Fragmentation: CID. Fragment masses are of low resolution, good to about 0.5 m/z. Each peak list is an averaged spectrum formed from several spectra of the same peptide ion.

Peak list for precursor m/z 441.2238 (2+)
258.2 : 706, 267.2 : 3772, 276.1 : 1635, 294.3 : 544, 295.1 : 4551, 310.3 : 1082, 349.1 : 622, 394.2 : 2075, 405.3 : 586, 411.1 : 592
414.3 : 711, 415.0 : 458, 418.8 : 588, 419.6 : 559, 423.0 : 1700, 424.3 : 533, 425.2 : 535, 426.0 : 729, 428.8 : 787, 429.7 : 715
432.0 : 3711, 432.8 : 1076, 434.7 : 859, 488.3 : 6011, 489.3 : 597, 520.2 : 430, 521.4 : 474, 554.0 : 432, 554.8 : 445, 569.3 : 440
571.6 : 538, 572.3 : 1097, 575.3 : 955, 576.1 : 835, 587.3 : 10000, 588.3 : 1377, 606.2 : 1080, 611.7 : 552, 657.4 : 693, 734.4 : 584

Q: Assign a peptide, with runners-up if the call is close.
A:
1. FFVPDEK, 0.95

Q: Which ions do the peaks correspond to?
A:
| m/z | ion |
|---|---|
| 587.3 | y5 |
| 488.3 | y4 |
| 295.1 | b2 |
| 267.2 | a2 |
| 432.0 | precursor-H2O^2+ |
| 394.2 | b3 |
| 276.1 | y2 |
| 606.2 | b5 |
| 258.2 | y2-H2O |
| 489.3 | y4 isotope |
| 734.4 | y6 |
| 569.3 | y5-H2O |

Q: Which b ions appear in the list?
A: b2, b3 and b5.